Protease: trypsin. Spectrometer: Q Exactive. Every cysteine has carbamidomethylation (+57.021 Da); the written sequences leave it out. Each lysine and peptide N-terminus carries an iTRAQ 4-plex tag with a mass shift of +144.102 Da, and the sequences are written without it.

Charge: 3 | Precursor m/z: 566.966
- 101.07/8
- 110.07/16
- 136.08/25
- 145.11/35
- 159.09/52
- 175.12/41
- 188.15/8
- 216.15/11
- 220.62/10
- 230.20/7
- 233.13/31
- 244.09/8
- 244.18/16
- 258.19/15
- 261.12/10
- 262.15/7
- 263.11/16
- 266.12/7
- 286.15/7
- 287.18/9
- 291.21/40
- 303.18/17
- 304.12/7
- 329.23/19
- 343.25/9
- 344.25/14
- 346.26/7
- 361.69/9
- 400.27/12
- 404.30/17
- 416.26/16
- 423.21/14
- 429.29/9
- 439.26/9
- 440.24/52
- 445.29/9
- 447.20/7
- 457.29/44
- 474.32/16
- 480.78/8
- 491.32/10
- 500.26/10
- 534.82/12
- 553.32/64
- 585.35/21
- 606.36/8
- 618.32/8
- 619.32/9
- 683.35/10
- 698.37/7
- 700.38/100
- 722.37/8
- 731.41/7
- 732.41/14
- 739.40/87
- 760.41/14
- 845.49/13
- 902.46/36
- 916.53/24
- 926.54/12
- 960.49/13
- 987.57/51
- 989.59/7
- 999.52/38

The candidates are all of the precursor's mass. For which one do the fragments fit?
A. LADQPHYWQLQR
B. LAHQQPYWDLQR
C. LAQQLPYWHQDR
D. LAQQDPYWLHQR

Candidate D. The b and y ions that match come to 5 for A, 5 for B, 5 for C and 15 for D.

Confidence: very high, 99%
Assigned peaks:
- 101.07: immonium Q
- 110.07: immonium H
- 136.08: immonium Y
- 145.11: tag ion
- 159.09: immonium W
- 175.12: y1
- 220.62: y3++
- 230.20: a1
- 233.13: int PY-CO
- 244.09: int QD
- 258.19: b1
- 261.12: int PY
- 266.12: int HQ
- 286.15: y2-NH3
- 303.18: y2
- 329.23: b2
- 361.69: y5-NH3++
- 423.21: y3-NH3
- 429.29: a3
- 440.24: y3
- 447.20: int PYW
- 457.29: b3
- 500.26: y7++
- 553.32: y4
- 585.35: b4
- 683.35: b5-NH3
- 700.38: b5
- 722.37: y5-NH3
- 739.40: y5
- 902.46: y6
- 960.49: b7
- 999.52: y7